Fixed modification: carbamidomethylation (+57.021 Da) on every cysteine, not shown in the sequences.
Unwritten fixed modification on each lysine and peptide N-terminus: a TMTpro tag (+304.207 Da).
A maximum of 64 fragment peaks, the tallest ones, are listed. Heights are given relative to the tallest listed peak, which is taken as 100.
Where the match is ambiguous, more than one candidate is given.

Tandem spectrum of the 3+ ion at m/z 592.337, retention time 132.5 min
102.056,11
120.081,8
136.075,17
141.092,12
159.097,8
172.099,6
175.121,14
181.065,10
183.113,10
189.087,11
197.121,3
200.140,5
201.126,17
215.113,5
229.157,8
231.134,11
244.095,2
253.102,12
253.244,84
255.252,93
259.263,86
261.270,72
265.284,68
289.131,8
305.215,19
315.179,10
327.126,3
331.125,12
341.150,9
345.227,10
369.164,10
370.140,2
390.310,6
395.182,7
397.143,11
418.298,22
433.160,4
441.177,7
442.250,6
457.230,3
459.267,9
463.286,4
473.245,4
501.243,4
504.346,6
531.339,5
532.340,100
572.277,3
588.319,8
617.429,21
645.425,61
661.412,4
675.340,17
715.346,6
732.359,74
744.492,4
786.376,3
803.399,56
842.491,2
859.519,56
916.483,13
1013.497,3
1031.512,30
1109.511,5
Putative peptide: LNLVDLAGSENIGR
How sure: 0.99
Calculated monoisotopic mass: 1773.9910 Da
Explained intensity: 45%
Cleavages seen: 11 of 13
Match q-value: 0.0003
Protein: Kinesin-like protein KIF11 (LOC113839111, A0A9J7HDL4)
Protein's organism: Cricetulus griseus
Measured neutral mass: 1773.989 Da
Order not shown by the fragments: S9-E10, I12-G13
Fragment assignments: 102.056 immonium E, 175.121 y(1), 215.113 y(2)-NH3, 305.215 whole tag, 331.125 internal SEN, 345.227 y(3), 418.298 b(1), 459.267 y(4), 504.346 a(2), 532.340 b(2), 617.429 a(3), 645.425 b(3), 675.340 y(6), 732.359 y(7), 744.492 b(4), 786.376 y(8)-NH3, 803.399 y(8), 842.491 b(5)-NH3, 859.519 b(5), 916.483 y(9), 1013.497 y(10)-H2O, 1031.512 y(10)

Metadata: Origin (species): Cricetulus griseus. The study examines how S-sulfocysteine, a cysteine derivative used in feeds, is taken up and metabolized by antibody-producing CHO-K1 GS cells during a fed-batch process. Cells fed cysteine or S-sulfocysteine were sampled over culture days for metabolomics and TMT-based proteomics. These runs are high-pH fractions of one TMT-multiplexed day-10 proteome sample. Sample conditions: run type: fraction series; strain: CHO-K1 GS; material: cells; extract: tryptic peptides, high pH reversed-phase fraction; fraction: fraction 3. Protease for the digest: trypsin. These spectra were measured on timsTOF Pro.